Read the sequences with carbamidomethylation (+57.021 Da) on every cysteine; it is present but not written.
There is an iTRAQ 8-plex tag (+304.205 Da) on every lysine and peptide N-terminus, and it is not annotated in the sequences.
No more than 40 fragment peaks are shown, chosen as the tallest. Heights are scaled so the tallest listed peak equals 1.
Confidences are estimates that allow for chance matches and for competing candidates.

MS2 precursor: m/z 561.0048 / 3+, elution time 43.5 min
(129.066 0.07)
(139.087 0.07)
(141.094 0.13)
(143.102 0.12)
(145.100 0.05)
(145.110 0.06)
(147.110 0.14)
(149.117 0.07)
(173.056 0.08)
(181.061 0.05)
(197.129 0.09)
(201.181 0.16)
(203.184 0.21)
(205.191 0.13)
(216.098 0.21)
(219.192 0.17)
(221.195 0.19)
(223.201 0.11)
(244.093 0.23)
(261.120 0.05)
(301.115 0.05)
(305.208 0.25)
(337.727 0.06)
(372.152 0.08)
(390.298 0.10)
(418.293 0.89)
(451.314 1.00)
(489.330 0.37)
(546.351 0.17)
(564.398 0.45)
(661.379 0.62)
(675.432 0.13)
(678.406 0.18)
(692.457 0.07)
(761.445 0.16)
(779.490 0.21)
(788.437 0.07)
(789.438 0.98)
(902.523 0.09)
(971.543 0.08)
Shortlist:
1) IAGDQISQIK (0.99)
Modifications: only the fixed ones
Calculated monoisotopic mass: 1680.0031 Da
Precursor error: -6.3 ppm
Intensity explained: 72%
Cleavages seen: 9 of 9
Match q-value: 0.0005
Observed mass: 1679.993 Da
Order taken from the database: none
Assignments:
internal-AG: 129.066
internal-GD: 173.056
internal-SQ: 216.098
internal-DQ: 244.093
internal-GDQ: 301.115
internal-AGDQ: 372.152
a1: 390.298
b1: 418.293
y1: 451.314
b2: 489.330
b3: 546.351
y2: 564.398
b4: 661.379
y3-NH3: 675.432
y3: 692.457
a5: 761.445
y4: 779.490
b5: 789.438
b6: 902.523
b7-H2O: 971.543

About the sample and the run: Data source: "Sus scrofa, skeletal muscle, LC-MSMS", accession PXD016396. The biological source of the sample is Sus scrofa domesticus. The sample: run type: fraction series; strain: Duroc x Landrace x Large White crossbred; material: longissimus dorsi skeletal muscle; multiplexed diets: control (1.31% lysine), lysine deficiency (0.83% lysine), lysine rescue, pooled reference; fraction: 14. The protease here was trypsin. Peptides were fragmented with HCD and the spectra were recorded on Orbitrap Fusion.